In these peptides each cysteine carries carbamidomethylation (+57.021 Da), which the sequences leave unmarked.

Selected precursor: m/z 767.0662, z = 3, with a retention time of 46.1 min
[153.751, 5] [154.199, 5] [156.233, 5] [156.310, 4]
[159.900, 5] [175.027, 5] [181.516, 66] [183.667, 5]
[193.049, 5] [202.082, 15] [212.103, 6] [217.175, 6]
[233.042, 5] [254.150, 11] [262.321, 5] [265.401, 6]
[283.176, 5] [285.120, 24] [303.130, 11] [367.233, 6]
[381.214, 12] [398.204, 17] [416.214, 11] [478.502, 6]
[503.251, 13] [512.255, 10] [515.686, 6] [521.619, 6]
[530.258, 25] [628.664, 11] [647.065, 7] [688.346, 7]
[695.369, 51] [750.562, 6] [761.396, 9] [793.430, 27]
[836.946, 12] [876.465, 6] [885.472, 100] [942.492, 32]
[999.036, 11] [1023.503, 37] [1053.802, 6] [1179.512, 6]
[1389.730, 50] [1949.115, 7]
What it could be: {"NSTLNPSPVPGVIPHTGMVPER": 0.90}
Mods: none
Chemical formula: C100H163N29O31S
Theoretical neutral mass: 2298.1791 Da
Intensity explained: 72%
Bond coverage: 9 of 21
From protein: Uncharacterized protein (CHLRE_02g091900v5, A0A2K3E1D8)
Order taken from the database: N1-S2, P8-V9, P10-I13, P14-T16, G17-R22
Peak labels:
202.08  b(2)
212.10  internal-NP
254.15  internal-VPG
285.12  b(3)-H2O
303.13  b(3)
367.23  internal-PGVI
381.21  internal-PSPV
398.20  b(4)-H2O
416.21  b(4)
503.25  y(9)-H2O^2
512.26  y(9)^2
530.26  b(5)
688.35  y(6)
695.37  y(13)^2
761.40  parent-NH3^3
793.43  y(15)^2
836.95  y(16)^2
876.47  y(17)-H2O^2
885.47  y(17)^2
942.49  y(18)^2
999.04  y(19)^2
1023.50  y(9)
1389.73  y(13)

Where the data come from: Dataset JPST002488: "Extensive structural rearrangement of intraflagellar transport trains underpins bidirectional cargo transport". The sample was sourced from Chlamydomonas reinhardtii. The peptides result from digestion with trypsin. Mass spectrometer: Orbitrap Eclipse.